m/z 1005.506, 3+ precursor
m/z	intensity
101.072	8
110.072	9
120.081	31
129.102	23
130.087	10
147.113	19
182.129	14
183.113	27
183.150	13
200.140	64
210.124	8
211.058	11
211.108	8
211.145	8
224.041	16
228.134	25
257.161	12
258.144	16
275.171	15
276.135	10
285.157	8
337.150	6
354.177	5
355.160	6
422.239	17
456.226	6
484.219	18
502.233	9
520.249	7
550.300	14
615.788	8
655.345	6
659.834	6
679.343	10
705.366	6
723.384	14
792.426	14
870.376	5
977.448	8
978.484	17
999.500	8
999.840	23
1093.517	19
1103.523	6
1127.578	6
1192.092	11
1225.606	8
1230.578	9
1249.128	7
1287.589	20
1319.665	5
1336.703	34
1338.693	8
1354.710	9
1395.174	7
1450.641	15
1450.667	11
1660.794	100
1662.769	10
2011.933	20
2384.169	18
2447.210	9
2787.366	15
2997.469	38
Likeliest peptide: QVGSFLGKGEHTLPIYGHDADIEQFQK (very strong)
Monoisotopic mass: 3013.4934 Da
Protein's organism: Bacillus subtilis
Order not fixed by the main ion series: Q1-V2, S4-L6, G7-L13, P14-I15, A20-D21
Assigned peaks: 101.072 [a1], 110.072 [imm H], 120.081 [imm F], 129.102 [y1-H2O], 130.087 [y1-NH3], 147.113 [y1], 183.150 [int LP-CO], 200.140 [a2], 210.124 [b2-H2O], 211.108 [b2-NH3], 211.145 [int LP], 228.134 [b2], 257.161 [a3], 258.144 [y2-NH3], 275.171 [y2], 276.135 [int QF], 285.157 [b3], 354.177 [b4-H2O], 355.160 [b4-NH3], 422.239 [y3], 502.233 [b5-NH3], 550.300 [y4], 615.788 [y10^2], 679.343 [y5], 792.426 [y6], 978.484 [y8], 999.500 [prec-H2O^3], 999.840 [prec-NH3^3], 1093.517 [y9], 1103.523 [b21-NH3^2], 1192.092 [y21^2], 1230.578 [y10], 1287.589 [y11], 1336.703 [b13-H2O], 1354.710 [b13], 1450.667 [y12], 1660.794 [y14], 2447.210 [b23-H2O], 2787.366 [y25]

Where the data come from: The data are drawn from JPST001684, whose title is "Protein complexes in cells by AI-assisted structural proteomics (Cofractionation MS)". Organism of origin: Bacillus subtilis subsp. subtilis str. 168. The sample: strain: 168. Cleaved with trypsin. Data acquired on Q Exactive.